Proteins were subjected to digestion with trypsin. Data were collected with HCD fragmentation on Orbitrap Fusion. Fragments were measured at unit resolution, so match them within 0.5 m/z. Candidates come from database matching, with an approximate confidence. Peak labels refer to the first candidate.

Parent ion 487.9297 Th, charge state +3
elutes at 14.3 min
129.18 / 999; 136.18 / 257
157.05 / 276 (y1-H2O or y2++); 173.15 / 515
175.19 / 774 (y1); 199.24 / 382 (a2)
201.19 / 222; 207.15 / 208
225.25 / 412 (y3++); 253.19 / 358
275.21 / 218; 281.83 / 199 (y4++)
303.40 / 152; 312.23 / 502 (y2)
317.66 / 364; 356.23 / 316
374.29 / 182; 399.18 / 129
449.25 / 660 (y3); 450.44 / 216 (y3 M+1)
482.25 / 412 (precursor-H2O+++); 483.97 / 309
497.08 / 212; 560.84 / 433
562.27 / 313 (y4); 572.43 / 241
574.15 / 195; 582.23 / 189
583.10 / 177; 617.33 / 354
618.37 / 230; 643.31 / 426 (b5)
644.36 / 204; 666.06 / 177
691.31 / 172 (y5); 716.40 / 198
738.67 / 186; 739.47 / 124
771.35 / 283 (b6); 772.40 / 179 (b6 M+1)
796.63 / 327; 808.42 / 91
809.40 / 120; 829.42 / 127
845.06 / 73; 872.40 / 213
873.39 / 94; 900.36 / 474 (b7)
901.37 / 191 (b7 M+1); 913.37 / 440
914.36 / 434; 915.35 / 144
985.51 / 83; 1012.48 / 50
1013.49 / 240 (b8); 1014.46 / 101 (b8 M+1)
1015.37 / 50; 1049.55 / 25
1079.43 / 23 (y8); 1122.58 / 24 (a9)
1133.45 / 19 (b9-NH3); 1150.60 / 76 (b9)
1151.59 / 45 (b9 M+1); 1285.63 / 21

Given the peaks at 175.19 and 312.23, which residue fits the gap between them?
Peak-to-peak difference 137.04; matches histidine (H), residue mass 137.06.

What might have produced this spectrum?
1. LLRMEQELHHR	firm, 99%

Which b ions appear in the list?
b5, b6, b7, b8 and b9.

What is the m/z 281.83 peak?
It is y4++ at m/z 281.83: the last 4 residues (LHHR), charge 2+.

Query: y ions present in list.
y1, y2, y3, y4, y5 and y8.

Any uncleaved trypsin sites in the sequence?
The number of missed sites is 1: after R3.